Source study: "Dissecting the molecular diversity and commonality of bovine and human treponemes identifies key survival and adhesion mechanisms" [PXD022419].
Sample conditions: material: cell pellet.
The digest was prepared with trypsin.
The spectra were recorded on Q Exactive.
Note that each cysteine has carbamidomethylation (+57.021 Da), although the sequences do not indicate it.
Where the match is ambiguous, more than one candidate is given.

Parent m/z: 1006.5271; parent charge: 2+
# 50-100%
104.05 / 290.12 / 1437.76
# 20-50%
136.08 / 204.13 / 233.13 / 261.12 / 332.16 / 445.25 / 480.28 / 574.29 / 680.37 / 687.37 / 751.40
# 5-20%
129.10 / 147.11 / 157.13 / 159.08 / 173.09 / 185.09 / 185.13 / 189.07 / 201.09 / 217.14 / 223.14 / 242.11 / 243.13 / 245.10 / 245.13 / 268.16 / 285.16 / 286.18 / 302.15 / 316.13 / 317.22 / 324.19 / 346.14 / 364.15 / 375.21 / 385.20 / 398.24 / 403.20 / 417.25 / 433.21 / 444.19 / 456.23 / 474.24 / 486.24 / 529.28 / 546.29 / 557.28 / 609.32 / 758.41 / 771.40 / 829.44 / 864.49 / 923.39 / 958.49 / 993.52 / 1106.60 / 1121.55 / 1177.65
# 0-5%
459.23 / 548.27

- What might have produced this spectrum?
  TGMLATPYAIELAAEYLGK
Confidence in the match: 99%

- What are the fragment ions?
  imm M 104.05, b3 290.12, y13 1437.76, int(PYA) 332.16, int(PYAIE) 574.29, y7 751.40, int(PY-CO) 233.13, int(PYAI) 445.25, y2 204.13, int(PY) 261.12, y4 480.28, y6 680.37, imm Y 136.08, int(PYAIEL) 687.37, b2 159.08, b6-H2O 557.28, y9 993.52, y3 317.22, b4 403.20, y5 609.32, int(AT) 173.09, int(GML) 302.15, int(ML-CO) 217.14, int(IE) 243.13, int(LA) 185.13, y8 864.49, int(GM) 189.07, int(LAT-H2O) 268.16, y1-H2O 129.10, y11 1177.65, a4 375.21, int(LA-CO) 157.13, int(AE) 201.09, int(ATPY) 433.21, b5 474.24, int(ML) 245.13, int(AEY-H2O) 346.14, y1 147.11, y10 1106.60, b5-H2O 456.23, int(LAT) 286.18, int(AEY) 364.15